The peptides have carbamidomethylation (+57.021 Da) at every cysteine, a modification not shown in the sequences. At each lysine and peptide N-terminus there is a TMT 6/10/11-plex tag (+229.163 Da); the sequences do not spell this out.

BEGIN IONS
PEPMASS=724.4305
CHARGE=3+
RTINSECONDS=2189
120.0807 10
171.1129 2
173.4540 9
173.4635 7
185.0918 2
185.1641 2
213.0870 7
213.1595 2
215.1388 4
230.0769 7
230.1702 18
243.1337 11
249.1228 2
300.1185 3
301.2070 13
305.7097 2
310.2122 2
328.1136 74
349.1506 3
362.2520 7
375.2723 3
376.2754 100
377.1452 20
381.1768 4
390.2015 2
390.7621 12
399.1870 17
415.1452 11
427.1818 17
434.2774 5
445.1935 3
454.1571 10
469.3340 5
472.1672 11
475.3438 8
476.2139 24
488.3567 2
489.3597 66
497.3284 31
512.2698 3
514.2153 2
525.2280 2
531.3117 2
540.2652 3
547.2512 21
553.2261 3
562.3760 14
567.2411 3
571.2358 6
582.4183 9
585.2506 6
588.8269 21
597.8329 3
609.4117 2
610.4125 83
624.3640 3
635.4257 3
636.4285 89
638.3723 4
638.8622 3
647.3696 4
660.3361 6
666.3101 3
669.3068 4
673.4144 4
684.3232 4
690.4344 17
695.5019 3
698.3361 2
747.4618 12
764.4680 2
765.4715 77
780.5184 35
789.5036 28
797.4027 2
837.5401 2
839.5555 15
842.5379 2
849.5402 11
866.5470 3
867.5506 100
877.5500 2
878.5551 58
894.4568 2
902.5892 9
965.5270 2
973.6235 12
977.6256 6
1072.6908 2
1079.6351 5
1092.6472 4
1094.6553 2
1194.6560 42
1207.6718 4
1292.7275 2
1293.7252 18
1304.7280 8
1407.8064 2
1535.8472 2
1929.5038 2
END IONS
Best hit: APVILGSPDDVLEFLK - 99%
Modifications: only the fixed ones; Formula: C96[13C]8H169N19[15N]2O28; Calculated mass: 2170.2655 Da; Precursor mass error: +1.9 ppm; Bonds covered: 13 of 15; Precursor neutral mass: 2170.270 Da; Order not shown by the fragments: P2-V3, L5-G6
Peak assignments:
376.2754  y1
867.5506  b7
636.4285  y3
610.4125  b4
765.4715  y4
328.1136  int. PDD
489.3597  y2
878.5551  y5
1194.6560  b10
780.5184  b6
497.3284  b3
1293.7252  b11
230.1702  intact tag
427.1818  int. PDDV
839.5555  a7
301.2070  b1
747.4618  y4-H2O
849.5402  b7-H2O
243.1337  int. LE
415.1452  int. SPDD
120.0807  imm F
582.4183  a4
1304.7280  y9
213.0870  int. PD
977.6256  y6
469.3340  a3
1079.6351  b9
215.1388  int. LE-CO
1092.6472  y7
1207.6718  y8
669.3068  int. PDDVLE
540.2652  int. PDDVL
300.1185  int. SPD
624.3640  y15 3+
185.1641  int. VI-CO
390.2015  int. LEF
185.0918  int. SP
1535.8472  b13
171.1129  int. LG
213.1595  int. VI
310.2122  int. PVI

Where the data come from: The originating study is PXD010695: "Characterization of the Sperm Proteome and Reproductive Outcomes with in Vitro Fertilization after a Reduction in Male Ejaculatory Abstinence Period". The sample was taken from Homo sapiens. Recorded for this sample: material: sperm from semen; clinical group: normal. Proteins were digested with trypsin. MS/MS on Orbitrap Fusion, fragmentation by HCD.